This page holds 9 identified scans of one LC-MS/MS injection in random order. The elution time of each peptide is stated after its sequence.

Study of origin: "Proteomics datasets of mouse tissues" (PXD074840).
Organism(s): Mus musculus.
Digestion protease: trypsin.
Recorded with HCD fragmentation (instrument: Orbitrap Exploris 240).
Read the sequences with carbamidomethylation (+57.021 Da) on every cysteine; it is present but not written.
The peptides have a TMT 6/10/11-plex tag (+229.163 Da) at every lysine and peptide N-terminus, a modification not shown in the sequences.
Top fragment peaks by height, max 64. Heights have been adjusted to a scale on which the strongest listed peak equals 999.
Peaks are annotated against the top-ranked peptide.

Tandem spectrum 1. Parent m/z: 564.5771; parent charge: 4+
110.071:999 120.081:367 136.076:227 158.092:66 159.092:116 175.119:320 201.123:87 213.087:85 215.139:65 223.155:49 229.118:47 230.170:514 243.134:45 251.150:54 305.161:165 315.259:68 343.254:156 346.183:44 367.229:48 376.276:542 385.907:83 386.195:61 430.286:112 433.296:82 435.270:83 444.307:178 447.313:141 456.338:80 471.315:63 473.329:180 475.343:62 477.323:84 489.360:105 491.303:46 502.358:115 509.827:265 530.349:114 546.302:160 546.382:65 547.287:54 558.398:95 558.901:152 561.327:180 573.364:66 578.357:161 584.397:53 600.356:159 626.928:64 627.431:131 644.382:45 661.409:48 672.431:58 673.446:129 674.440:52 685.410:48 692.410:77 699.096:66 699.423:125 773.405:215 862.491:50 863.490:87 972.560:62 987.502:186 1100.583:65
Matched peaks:
- y(1), 376.276
- y(2), 473.329
- y(3), 530.349
- y(4)²⁺, 444.307
- y(5)²⁺, 509.827
- y(6)²⁺, 578.357
- y(6)³⁺, 385.907
- y(8)²⁺, 692.410
- b(1), 343.254
- b(2), 430.286
- b(3), 561.327
- b(5), 773.405
- b(7), 987.502
- b(8), 1100.583
- a(1), 315.259
- DL-CO internal, 201.123
- PD internal, 213.087
- LH-CO internal, 223.155
- DL internal, 229.118
- LH internal, 251.150
- immonium H, 110.071
- cleaved tag, 230.170
Assignment: ISMPDVDLHMKGPK [secure, 99%]
Elution time: 53.7 minutes

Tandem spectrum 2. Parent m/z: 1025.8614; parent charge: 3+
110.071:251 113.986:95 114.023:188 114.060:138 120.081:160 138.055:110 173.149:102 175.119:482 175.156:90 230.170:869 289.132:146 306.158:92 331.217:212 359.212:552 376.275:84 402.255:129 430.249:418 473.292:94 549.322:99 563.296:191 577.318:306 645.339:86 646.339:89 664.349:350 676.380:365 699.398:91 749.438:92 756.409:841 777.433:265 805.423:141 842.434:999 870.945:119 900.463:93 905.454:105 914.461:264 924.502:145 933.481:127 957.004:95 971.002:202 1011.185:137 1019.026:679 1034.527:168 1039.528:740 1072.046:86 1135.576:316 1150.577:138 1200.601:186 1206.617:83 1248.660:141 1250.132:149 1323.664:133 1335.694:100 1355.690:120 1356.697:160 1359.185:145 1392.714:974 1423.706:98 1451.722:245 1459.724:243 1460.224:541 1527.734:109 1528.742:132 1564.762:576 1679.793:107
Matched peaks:
- y(1), 175.119
- y(2), 306.158
- y(5), 563.296
- y(6), 676.380
- y(7), 805.423
- y(8), 933.481
- y(9), 1034.527
- y(10), 1135.576
- y(11), 1248.660
- y(12), 1335.694
- y(13), 1392.714
- y(15), 1564.762
- y(16), 1679.793
- y(17)²⁺, 1019.026
- y(20)²⁺, 1206.617
- y(21)²⁺, 1250.132
- y(22)²⁺, 1323.664
- y(23)²⁺, 1359.185
- b(1), 359.212
- b(2), 430.249
- b(3), 577.318
- b(4), 664.349
- b(5), 777.433
- b(6), 924.502
- b(7), 1039.528
- b(9)²⁺, 756.409
- b(11)²⁺, 842.434
- b(12)²⁺, 870.945
- b(13)²⁺, 914.461
- b(14)²⁺, 971.002
- b(16)²⁺, 1072.046
- b(18)²⁺, 1200.601
- y(2)-NH3, 289.132
- b(4)-H2O, 646.339
- b(13)-H2O²⁺, 905.454
- a(1), 331.217
- a(2), 402.255
- a(3), 549.322
- a(5), 749.438
- DK internal, 473.292
- DKDG internal, 645.339
- immonium F, 120.081
- cleaved tag, 230.170
Assignment: EAFSLFDKDGDGSITTQELGTVMR [secure, 99%]
Elution time: 67.4 minutes

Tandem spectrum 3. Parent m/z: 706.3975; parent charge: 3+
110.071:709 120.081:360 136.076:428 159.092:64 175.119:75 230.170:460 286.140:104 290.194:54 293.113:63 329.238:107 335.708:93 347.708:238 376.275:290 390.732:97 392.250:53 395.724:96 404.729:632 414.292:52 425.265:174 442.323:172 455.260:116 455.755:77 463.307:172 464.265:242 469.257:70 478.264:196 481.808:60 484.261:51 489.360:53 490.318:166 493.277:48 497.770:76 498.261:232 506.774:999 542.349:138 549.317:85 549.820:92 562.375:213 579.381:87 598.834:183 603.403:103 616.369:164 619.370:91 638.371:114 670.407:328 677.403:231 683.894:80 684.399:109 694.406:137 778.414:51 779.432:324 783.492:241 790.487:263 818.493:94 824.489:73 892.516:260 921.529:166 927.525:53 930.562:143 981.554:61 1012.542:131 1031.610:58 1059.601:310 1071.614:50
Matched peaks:
- y(1), 376.275
- y(2), 463.307
- y(3), 562.375
- y(4), 677.403
- y(5), 790.487
- y(6), 921.529
- b(2), 414.292
- b(3), 542.349
- b(4), 670.407
- b(5), 783.492
- b(6), 930.562
- b(7), 1059.601
- b(8)²⁺, 598.834
- b(11)²⁺, 778.414
- a(7), 1031.610
- immonium H, 110.071
- immonium F, 120.081
- cleaved tag, 230.170
Assignment: ALQQIFEHMLDVSK [secure, 99%]
Elution time: 81.5 minutes

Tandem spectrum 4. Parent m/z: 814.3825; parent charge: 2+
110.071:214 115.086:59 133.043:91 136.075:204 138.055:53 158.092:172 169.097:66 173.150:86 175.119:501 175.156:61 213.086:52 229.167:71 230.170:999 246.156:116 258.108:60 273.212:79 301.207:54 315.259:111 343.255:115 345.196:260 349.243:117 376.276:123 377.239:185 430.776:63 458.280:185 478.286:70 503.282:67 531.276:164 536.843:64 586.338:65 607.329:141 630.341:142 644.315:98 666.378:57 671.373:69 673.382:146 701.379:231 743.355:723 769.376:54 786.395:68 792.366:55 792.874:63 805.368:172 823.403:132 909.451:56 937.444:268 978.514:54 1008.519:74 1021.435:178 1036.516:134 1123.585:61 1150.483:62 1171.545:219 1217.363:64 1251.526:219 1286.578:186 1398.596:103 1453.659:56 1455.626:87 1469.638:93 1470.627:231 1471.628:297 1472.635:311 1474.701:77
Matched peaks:
- y(1), 175.119
- y(6), 805.368
- y(8), 1021.435
- y(9), 1150.483
- y(10), 1251.526
- b(1), 377.239
- b(2), 478.286
- b(3), 607.329
- b(5), 823.403
- b(6), 937.444
- b(7), 1036.516
- b(10), 1453.659
- y(1)-NH3, 158.092
- a(1), 349.243
- a(6), 909.451
- a(7), 1008.519
- immonium C(cam), 133.043
- cleaved tag, 230.170
Assignment: FTESENVCQER [secure, 99%]
Elution time: 31.2 minutes

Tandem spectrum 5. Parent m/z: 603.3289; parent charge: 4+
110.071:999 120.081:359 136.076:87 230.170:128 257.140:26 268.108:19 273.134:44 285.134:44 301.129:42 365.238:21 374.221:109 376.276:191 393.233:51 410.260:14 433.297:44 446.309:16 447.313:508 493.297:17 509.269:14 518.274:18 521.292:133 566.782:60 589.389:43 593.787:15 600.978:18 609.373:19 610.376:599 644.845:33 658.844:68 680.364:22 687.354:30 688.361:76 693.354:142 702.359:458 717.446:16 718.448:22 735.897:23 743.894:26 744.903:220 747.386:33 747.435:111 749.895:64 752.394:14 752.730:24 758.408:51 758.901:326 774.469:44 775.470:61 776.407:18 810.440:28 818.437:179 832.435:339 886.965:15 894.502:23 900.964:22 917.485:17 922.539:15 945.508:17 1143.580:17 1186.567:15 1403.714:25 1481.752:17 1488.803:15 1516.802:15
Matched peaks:
- y(1), 376.276
- y(2), 447.313
- y(3), 610.376
- y(4), 747.435
- y(4)²⁺, 374.221
- y(5), 894.502
- y(15)²⁺, 945.508
- b(1), 393.233
- b(2), 521.292
- b(4), 747.386
- b(7)²⁺, 509.269
- b(8)²⁺, 566.782
- b(10)²⁺, 658.844
- b(11), 1403.714
- b(11)²⁺, 702.359
- b(12), 1516.802
- b(12)²⁺, 758.901
- b(13)²⁺, 832.435
- b(14)²⁺, 900.964
- b(14)³⁺, 600.978
- b(9)-NH3, 1186.567
- b(9)-NH3²⁺, 593.787
- b(11)-H2O²⁺, 693.354
- b(12)-H2O²⁺, 749.895
- a(1), 365.238
- a(2), 493.297
- a(12), 1488.803
- FH-CO internal, 257.140
- HY-CO internal, 273.134
- FH internal, 285.134
- HY internal, 301.129
- immonium H, 110.071
- immonium F, 120.081
- immonium Y, 136.076
- cleaved tag, 230.170
Assignment: YQPEGGRDAISIFHYAK [secure, 99%]
Elution time: 49.8 minutes

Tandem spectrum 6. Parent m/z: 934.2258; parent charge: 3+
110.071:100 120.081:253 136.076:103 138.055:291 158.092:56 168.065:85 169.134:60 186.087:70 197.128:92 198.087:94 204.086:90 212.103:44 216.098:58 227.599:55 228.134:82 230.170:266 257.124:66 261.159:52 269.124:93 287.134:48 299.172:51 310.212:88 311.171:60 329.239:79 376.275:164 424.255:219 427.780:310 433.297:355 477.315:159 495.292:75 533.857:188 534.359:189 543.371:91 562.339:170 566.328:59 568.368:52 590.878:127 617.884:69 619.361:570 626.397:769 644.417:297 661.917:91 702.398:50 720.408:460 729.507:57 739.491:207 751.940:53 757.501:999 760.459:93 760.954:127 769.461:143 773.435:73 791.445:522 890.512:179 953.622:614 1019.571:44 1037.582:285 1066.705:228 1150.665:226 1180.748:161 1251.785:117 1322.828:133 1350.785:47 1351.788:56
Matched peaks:
- y(1), 376.275
- y(2), 433.297
- y(3), 562.339
- y(4), 619.361
- y(5), 720.408
- y(6), 791.445
- y(7), 890.512
- y(8), 1037.582
- y(9), 1150.665
- y(11), 1350.785
- b(1), 329.239
- b(3), 543.371
- b(4), 644.417
- b(5), 757.501
- b(7), 953.622
- b(8), 1066.705
- b(9), 1180.748
- b(10), 1251.785
- b(11), 1322.828
- y(5)-H2O, 702.398
- y(6)-H2O, 773.435
- y(8)-H2O, 1019.571
- b(5)-H2O, 739.491
- a(5), 729.507
- NA-CO internal, 158.092
- PV-CO internal, 169.134
- NA internal, 186.087
- PV internal, 197.128
- QS-H2O internal, 198.087
- QS internal, 216.098
- LN internal, 228.134
- NAA internal, 257.124
- IF internal, 261.159
- AQS-H2O internal, 269.124
- AQS internal, 287.134
- LNA internal, 299.172
- LPV internal, 310.212
- PVLN internal, 424.255
- PVLNA internal, 495.292
- PVLNAA internal, 566.328
- immonium F, 120.081
- cleaved tag, 230.170
- y(11) iso1, 1351.788
Assignment: VTLTLPVLNAAQSIIFVATGEGK [secure, 99%]
Elution time: 97.8 minutes

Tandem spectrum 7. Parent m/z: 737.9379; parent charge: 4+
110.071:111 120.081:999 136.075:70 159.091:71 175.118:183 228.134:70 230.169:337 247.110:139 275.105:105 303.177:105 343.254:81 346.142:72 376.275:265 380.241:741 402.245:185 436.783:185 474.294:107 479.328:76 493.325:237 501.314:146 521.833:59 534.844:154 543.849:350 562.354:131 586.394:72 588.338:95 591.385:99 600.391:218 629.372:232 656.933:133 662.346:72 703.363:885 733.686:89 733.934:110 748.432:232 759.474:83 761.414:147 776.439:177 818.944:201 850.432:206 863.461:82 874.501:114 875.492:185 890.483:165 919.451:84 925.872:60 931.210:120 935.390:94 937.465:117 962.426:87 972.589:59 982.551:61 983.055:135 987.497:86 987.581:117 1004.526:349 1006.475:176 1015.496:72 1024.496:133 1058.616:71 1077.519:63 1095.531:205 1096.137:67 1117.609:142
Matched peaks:
- y(1), 376.275
- y(2), 562.354
- y(3), 748.432
- y(4), 863.461
- y(9)²⁺, 818.944
- y(10)²⁺, 875.492
- y(12)²⁺, 982.551
- b(3), 759.474
- b(3)²⁺, 380.241
- b(4)²⁺, 436.783
- b(5)²⁺, 493.325
- b(6)²⁺, 543.849
- b(7)²⁺, 600.391
- b(8)²⁺, 656.933
- b(6)-H2O²⁺, 534.844
- b(7)-H2O²⁺, 591.385
- p-NH3⁴⁺, 733.686
- immonium W, 159.091
- cleaved tag, 230.169
- p-NH3⁴⁺ iso1, 733.934
- y(12)²⁺ iso1, 983.055
Assignment: KGDILTLLNSTNKDWWK [secure, 99%]
Elution time: 72.2 minutes

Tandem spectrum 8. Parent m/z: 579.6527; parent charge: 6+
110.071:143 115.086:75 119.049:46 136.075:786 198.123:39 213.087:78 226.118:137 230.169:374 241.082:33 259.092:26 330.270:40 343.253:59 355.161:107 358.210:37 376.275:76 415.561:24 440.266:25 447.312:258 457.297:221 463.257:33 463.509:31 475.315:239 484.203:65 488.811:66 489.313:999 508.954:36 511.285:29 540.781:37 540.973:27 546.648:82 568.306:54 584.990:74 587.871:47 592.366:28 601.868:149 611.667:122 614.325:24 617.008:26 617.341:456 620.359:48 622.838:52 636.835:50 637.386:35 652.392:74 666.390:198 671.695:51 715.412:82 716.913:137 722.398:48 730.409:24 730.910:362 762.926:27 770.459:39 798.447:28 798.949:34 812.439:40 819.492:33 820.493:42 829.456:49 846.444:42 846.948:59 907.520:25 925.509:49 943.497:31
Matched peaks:
- y(1), 376.275
- y(2), 447.312
- y(4), 715.412
- y(4)²⁺, 358.210
- y(5), 829.456
- y(6), 943.497
- y(7)²⁺, 540.781
- y(9)²⁺, 762.926
- y(9)³⁺, 508.954
- y(10)³⁺, 546.648
- y(11)³⁺, 584.990
- y(12)²⁺, 925.509
- y(12)³⁺, 617.341
- y(13)³⁺, 671.695
- b(1), 343.253
- b(2), 457.297
- b(3), 620.359
- b(4)²⁺, 489.313
- b(6)²⁺, 601.868
- b(7)²⁺, 666.390
- b(8)²⁺, 730.910
- b(9)²⁺, 812.439
- b(14)³⁺, 798.447
- b(2)-NH3, 440.266
- b(8)-NH3²⁺, 722.398
- a(3), 592.366
- PQ-CO internal, 198.123
- PD internal, 213.087
- PQ internal, 226.118
- EE-H2O internal, 241.082
- EE internal, 259.092
- PQE internal, 355.161
- PQEE internal, 484.203
- PDLSK internal, 770.459
- PDLSKH internal, 907.520
- immonium H, 110.071
- immonium Y, 136.075
- cleaved tag, 230.169
Assignment: LNYKPQEEYPDLSKHNNHMAK [secure, 99%]
Elution time: 39.6 minutes

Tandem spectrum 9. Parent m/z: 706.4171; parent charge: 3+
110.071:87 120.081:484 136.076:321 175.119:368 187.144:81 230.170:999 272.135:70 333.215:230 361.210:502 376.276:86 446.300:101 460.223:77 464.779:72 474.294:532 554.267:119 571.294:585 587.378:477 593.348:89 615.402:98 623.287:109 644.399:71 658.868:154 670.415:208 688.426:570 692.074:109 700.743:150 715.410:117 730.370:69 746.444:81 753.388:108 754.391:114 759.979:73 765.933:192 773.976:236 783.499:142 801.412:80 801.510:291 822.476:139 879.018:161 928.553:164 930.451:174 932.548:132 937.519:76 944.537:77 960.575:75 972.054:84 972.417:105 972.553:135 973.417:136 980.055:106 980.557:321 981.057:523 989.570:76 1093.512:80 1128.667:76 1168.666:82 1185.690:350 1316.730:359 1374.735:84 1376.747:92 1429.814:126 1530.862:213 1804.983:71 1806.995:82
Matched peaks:
- y(1), 175.119
- y(5), 571.294
- y(6), 928.553
- y(6)²⁺, 464.779
- y(8), 1128.667
- y(9), 1185.690
- y(9)²⁺, 593.348
- y(10), 1316.730
- y(10)²⁺, 658.868
- y(11), 1429.814
- y(11)²⁺, 715.410
- y(12), 1530.862
- y(12)²⁺, 765.933
- y(13)²⁺, 822.476
- y(14)²⁺, 879.018
- b(1), 361.210
- b(2), 474.294
- b(3), 587.378
- b(4), 688.426
- b(5), 801.510
- b(6), 932.548
- b(7), 989.570
- b(10)²⁺, 773.976
- y(2)-NH3, 272.135
- y(5)-NH3, 554.267
- y(9)-NH3, 1168.666
- b(4)-H2O, 670.415
- b(5)-H2O, 783.499
- a(1), 333.215
- a(2), 446.300
- p-NH3³⁺, 700.743
- GTVK internal, 615.402
- cleaved tag, 230.170
Assignment: MLITIMGTVKPNANR [secure, 99%]
Elution time: 64.7 minutes